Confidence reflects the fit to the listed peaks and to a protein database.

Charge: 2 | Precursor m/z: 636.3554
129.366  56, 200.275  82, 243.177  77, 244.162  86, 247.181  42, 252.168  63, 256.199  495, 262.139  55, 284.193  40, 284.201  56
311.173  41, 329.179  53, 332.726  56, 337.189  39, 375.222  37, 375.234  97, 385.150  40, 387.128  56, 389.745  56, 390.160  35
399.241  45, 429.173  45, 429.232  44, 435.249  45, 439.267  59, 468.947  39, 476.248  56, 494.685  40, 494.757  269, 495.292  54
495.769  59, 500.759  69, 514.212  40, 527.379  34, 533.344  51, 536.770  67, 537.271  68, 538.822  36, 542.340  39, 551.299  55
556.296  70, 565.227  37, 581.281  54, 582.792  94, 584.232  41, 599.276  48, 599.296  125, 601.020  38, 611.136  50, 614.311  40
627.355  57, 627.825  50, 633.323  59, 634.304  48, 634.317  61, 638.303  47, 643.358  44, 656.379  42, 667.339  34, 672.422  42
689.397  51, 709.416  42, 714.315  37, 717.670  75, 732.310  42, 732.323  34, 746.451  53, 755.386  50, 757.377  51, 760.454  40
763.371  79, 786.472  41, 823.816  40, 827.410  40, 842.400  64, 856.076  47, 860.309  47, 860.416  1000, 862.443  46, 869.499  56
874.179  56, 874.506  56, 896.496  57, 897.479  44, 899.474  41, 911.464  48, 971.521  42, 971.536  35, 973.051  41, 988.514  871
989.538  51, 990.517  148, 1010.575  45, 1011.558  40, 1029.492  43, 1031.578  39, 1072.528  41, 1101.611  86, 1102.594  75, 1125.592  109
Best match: (+57.02)-LLKPEC(+57.02)VLDK
Confidence in the match: likely
Measured neutral mass: 1270.696 Da
Fragment annotation: y7 at 860.416 | y8 at 988.514 | a2 at 256.199 | y8(2+) at 494.757 | b9 at 1125.592 | y9 at 1101.611 | y6 at 763.371 | y7-18 at 842.400 | y5 at 634.317 | precursor-18(2+) at 627.355 | y2 at 262.139 | y9(2+) at 551.299 | b8 at 1010.575 | b7 at 897.479 | b2 at 284.193 | internal-PEC(+57.02)VLD at 714.315 | y3 at 375.222

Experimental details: Source species: Homo sapiens. Experimental condition: strain: FreeStyle 293-F; material: cells; treatment: biotinylated GCGR agonist; dose: 1 µM; time: 10 min. Cleaved with trypsin.